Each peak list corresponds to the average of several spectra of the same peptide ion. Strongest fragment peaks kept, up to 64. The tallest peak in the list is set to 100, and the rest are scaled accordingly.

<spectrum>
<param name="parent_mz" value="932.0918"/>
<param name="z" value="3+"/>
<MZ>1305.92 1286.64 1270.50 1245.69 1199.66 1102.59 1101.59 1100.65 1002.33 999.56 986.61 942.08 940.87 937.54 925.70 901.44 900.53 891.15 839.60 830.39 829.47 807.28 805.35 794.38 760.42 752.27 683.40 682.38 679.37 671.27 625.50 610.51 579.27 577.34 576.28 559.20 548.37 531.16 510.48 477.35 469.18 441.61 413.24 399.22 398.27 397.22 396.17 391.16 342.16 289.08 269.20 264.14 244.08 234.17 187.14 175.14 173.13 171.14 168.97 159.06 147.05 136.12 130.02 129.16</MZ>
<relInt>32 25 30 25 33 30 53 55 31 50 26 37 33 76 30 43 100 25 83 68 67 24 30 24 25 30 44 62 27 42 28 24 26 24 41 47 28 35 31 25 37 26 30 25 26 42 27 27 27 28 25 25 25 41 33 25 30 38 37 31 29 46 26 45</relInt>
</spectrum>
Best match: VAAGNYPQT[Phospho]PDADAGSVTVAFGDLYSK, moderate; VAAGNYPQTPDADAGS[Phospho]VTVAFGDLYSK, very weak
Fragment assignments (first sequence): y(8) at 900.53, y(7) at 829.47, y(6) at 682.38, y(10) at 1100.65, y(9) at 999.56, Imm-Y at 136.12, y(1)-H2O at 129.16, y(8) iso1 at 901.44, y(3) at 397.22, y(2) at 234.17, b(6) at 576.28, b(2) at 171.14, y(11) at 1199.66, y(4) at 510.48, b(5) at 413.24, y(1) at 147.05, y(5) at 625.50, y(6)(2+) at 342.16, b(5)-NH3 at 396.17, y(12) at 1286.64

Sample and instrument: The specimen is from Zea mays. The experiment used HCD for fragmentation. Low-resolution MS/MS; allow 0.5 m/z on fragment masses.